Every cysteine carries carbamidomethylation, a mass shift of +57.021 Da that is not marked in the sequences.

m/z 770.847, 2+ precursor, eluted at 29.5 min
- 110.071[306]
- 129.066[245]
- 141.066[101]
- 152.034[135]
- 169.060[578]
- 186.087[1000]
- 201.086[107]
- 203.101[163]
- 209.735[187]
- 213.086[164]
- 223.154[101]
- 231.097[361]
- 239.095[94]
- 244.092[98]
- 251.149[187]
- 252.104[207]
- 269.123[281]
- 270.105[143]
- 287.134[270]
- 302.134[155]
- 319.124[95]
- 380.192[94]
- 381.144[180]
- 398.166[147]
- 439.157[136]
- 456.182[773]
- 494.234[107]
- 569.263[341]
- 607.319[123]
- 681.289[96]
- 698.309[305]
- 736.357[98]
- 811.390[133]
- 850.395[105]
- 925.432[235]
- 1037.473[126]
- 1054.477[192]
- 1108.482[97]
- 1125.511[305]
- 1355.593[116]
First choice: GQTEAENLELHNEG - high
Monoisotopic mass: 1539.6801 Da
Explained intensity: 82%
Bond coverage: 10 of 13
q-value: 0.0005
Peak identities: 319.12: y3 +NEG, 456.18: y4 +H, 569.26: y5 +L, 698.31: y6 +E, 811.39: y7 +L, 925.43: y8 +N, 1054.48: y9 +E, 1125.51: y10 +A, 1355.59: y12 +TE, 186.09: b2 +GQ, 287.13: b3 +T, 439.16: y4-17, 681.29: y6-17, 1108.48: y10-17, 169.06: b2-17, 269.12: b3-18, 270.11: b3-17, 398.17: b4-18, 201.09: internal EA, 203.10: internal TE-28, 213.09: internal TE-18, 223.15: internal LH-28, 231.10: internal TE, 244.09: internal EN, 251.15: internal LH, 302.13: internal TEA, 380.19: internal ELH, 494.23: internal ELHN, 110.07: immonium H

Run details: The proteins were cleaved with trypsin. The data come from Q Exactive HF-X.